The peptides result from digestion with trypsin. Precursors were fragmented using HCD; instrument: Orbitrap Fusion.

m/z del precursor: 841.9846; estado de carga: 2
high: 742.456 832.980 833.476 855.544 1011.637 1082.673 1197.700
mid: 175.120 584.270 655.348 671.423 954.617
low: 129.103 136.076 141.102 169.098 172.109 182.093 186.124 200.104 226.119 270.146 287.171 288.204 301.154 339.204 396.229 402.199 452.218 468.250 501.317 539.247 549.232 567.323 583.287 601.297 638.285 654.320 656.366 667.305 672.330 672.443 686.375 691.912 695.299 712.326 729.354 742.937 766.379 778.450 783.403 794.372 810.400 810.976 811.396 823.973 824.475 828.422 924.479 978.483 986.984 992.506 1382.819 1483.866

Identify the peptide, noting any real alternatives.
QATK(+57.02)DAGVIAGLNVLR (prob. 90%)

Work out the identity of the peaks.
y1 175.120
y2 288.204
y4 501.317
y6 671.423
y7 742.456
y8 855.544
y9 954.617
y10 1011.637
y11 1082.673
y12 1197.700
y13 1382.819
y13(2+) 691.912
y14 1483.866
b2 200.104
b3 301.154
b5 601.297
b6 672.330
b7 729.354
b8 828.422
b2-H2O 182.093
b5-H2O 583.287
b5-NH3 584.270
b6-H2O 654.320
b7-NH3 712.326
b8-NH3 811.396
b9-NH3 924.479
a2 172.109
precursor-H2O(2+) 832.980
precursor-NH3(2+) 833.476
TK(+57.02) internal 287.171
TK(+57.02)D internal 402.199